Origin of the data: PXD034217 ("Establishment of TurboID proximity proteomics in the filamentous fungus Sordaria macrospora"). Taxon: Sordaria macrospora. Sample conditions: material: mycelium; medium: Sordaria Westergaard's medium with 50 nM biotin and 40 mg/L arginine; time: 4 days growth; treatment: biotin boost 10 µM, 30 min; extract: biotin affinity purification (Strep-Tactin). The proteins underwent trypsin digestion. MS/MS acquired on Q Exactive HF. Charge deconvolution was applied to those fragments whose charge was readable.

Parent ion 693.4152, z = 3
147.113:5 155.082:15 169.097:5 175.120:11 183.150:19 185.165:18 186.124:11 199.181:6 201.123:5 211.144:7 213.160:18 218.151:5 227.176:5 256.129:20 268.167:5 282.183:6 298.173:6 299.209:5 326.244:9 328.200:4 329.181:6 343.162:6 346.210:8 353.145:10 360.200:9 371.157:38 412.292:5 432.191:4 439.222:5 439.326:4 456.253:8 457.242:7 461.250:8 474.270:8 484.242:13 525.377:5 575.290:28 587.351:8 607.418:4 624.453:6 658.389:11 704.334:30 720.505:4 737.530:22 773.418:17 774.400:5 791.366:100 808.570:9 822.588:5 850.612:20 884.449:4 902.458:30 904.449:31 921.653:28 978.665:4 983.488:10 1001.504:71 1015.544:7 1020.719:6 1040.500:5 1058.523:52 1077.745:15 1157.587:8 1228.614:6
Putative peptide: VLILK(+57.02)LLAVGPLSENTGQR
Probability correct: 75%
Measured neutral mass: 2077.224 Da
Fragment annotation: 175.120 [y1] | 360.200 [y3] | 461.250 [y4] | 575.290 [y5] | 704.334 [y6] | 791.366 [y7] | 904.449 [y8] | 1001.504 [y9] | 1058.523 [y10] | 1157.587 [y11] | 213.160 [b2] | 326.244 [b3] | 439.326 [b4] | 737.530 [b6] | 850.612 [b7] | 921.653 [b8] | 1020.719 [b9] | 1077.745 [b10] | 983.488 [y9-H2O] | 607.418 [b5-NH3] | 720.505 [b6-NH3] | 185.165 [a2] | 155.082 [internal-GP] | 183.150 [internal-PL-CO] | 199.181 [internal-LI-CO] | 201.123 [internal-LS] | 211.144 [internal-PL] | 227.176 [internal-LI] | 268.167 [internal-GPL] | 299.209 [internal-LK(+57.02)] | 412.292 [internal-ILK(+57.02)] | 525.377 [internal-LILK(+57.02)]